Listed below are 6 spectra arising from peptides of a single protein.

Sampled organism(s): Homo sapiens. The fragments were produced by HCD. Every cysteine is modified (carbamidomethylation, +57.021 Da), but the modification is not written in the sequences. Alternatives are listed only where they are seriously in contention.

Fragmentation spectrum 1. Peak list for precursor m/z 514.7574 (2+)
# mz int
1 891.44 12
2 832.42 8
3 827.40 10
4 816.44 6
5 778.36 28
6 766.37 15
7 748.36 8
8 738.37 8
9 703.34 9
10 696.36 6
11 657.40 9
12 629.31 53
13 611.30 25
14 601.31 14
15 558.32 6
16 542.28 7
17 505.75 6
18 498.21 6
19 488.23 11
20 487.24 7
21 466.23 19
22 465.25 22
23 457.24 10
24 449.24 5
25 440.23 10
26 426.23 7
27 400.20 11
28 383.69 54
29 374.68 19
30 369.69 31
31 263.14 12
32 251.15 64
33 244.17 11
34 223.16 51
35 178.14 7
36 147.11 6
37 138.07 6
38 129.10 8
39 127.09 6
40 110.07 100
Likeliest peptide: HLGYASHLM
Confidence: 0.99
Ion assignments: y2 (263.14) | y3 (400.20) | y4 (487.24) | y7 (778.36) | y8 (891.44) | b2 (251.15) | b5 (542.28) | b6 (629.31) | b7 (766.37) | b7^2 (383.69) | b8^2 (440.23) | b6-H2O (611.30) | b7-H2O (748.36) | b7-H2O^2 (374.68) | a2 (223.16) | a6 (601.31) | a7 (738.37) | parent-H2O^2 (505.75) | imm H (110.07)

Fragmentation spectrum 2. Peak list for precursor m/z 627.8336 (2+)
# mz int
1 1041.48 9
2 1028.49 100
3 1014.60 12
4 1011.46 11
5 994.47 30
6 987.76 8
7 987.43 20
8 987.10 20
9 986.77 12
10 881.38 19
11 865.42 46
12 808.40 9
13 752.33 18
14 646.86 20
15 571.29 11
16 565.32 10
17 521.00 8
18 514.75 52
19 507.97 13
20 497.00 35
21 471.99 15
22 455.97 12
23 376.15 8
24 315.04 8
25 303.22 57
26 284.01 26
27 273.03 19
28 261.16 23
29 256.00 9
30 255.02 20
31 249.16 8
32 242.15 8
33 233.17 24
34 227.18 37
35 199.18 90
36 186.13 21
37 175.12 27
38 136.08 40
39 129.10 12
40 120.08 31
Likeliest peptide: LIYGNEFDKR
Confidence: 0.99
Ion assignments: y1 (175.12) | y2 (303.22) | y4 (565.32) | y6 (808.40) | y7 (865.42) | y8 (1028.49) | y8^2 (514.75) | y9^2 (571.29) | b2 (227.18) | y8-NH3 (1011.46) | a2 (199.18) | imm F (120.08) | imm Y (136.08)

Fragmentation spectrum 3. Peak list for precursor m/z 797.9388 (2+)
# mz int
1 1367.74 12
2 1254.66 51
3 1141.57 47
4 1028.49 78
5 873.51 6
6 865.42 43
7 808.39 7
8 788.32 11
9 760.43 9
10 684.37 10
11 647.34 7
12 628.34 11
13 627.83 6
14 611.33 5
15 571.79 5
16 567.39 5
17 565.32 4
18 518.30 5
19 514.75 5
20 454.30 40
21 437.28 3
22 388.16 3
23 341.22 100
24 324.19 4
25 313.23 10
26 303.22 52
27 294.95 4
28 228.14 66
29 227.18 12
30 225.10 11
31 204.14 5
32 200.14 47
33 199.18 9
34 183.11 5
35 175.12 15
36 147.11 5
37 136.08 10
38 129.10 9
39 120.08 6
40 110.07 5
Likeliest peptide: NLILIYGNEFDKR
Confidence: 0.99
Ion assignments: y1 (175.12) | y2 (303.22) | y7 (865.42) | y8 (1028.49) | y8^2 (514.75) | y9 (1141.57) | y10 (1254.66) | y10^2 (627.83) | y11 (1367.74) | y11^2 (684.37) | b2 (228.14) | b3 (341.22) | b4 (454.30) | b5 (567.39) | b3-NH3 (324.19) | b4-NH3 (437.28) | a2 (200.14) | a3 (313.23) | internal LI-CO (199.18) | internal LI (227.18) | imm F (120.08) | imm Y (136.08)

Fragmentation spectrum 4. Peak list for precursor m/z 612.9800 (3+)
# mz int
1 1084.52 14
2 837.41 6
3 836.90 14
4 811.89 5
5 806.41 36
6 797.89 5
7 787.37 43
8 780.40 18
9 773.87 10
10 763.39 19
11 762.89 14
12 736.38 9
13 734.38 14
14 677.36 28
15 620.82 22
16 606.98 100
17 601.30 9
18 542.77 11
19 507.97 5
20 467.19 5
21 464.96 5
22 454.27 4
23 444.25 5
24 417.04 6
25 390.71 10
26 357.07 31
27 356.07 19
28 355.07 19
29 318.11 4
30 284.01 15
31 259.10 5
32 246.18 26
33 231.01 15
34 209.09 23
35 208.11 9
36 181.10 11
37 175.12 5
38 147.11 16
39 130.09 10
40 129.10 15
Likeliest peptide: QPSGNLRPPQEEEEVK
Confidence: 0.99
Ion assignments: y1 (147.11) | y2 (246.18) | y9 (1084.52) | y9^2 (542.77) | y10^2 (620.82) | y11^2 (677.36) | y12^2 (734.38) | y13^2 (762.89) | y14^2 (806.41) | y1-H2O (129.10) | y1-NH3 (130.09) | y14-NH3^2 (797.89) | b2-H2O (208.11) | b2-NH3 (209.09) | b5-NH3 (467.19) | b7-NH3 (736.38) | b14-H2O^2 (787.37) | b15-H2O^2 (836.90) | parent-H2O^3 (606.98) | internal SGN (259.10) | y13^2+i (763.39)

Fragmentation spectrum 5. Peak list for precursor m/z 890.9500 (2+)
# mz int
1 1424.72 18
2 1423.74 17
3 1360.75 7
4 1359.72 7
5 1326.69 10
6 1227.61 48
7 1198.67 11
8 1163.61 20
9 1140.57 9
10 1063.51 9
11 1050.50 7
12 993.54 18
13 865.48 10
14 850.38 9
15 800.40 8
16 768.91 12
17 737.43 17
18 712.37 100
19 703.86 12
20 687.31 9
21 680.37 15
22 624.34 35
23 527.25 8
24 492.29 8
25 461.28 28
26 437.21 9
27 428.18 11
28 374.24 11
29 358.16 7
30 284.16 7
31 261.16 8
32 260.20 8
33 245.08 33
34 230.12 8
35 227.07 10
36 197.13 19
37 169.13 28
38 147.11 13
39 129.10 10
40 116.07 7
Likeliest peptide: EDLPVSM[+15.9949]QQIYSNLK
Confidence: 0.99
Ion assignments: y1 (147.11) | y2 (260.20) | y3 (374.24) | y4 (461.28) | y5 (624.34) | y6 (737.43) | y7 (865.48) | y8 (993.54) | y9 (1140.57) | y10 (1227.61) | y11 (1326.69) | y12 (1423.74) | y12^2 (712.37) | y13^2 (768.91) | b2 (245.08) | b3 (358.16) | y1-H2O (129.10) | y10-CH4SO (1163.61) | y12-CH4SO^2 (680.37) | y12-NH3^2 (703.86) | b2-H2O (227.07) | b4-H2O (437.21) | internal PV-CO (169.13) | internal PV (197.13) | internal PVS (284.16)

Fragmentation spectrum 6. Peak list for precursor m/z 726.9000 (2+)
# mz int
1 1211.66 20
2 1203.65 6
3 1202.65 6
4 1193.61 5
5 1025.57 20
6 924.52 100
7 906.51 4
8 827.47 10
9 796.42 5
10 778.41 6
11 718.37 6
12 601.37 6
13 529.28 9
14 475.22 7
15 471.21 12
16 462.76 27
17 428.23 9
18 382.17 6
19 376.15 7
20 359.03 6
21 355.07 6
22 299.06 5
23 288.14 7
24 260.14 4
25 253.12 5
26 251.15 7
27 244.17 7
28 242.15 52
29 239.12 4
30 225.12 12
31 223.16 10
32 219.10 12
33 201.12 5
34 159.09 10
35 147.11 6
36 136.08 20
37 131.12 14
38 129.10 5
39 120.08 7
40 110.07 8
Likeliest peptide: LQWTPPEGLQGVK
Confidence: 0.99
Ion assignments: y1 (147.11) | y6 (601.37) | y8 (827.47) | y9 (924.52) | y9^2 (462.76) | y10 (1025.57) | y11 (1211.66) | b2 (242.15) | b3 (428.23) | b4 (529.28) | y1-H2O (129.10) | y9-H2O (906.51) | b2-NH3 (225.12) | internal WT-CO (260.14) | internal WT (288.14) | imm W (159.09)

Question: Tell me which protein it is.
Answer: Interleukin-20 receptor subunit alpha (IL20RA, Q9UHF4).

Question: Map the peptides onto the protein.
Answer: LQWTPPEGLQGVK (54-66), EDLPVSMQQIYSNLK (166-180), NLILIYGNEFDKR (287-299), LIYGNEFDKR (290-299), QPSGNLRPPQEEEEVK (343-358), HLGYASHLM (359-367).

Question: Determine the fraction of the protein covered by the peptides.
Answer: 12%, that is 66 of 553 residues.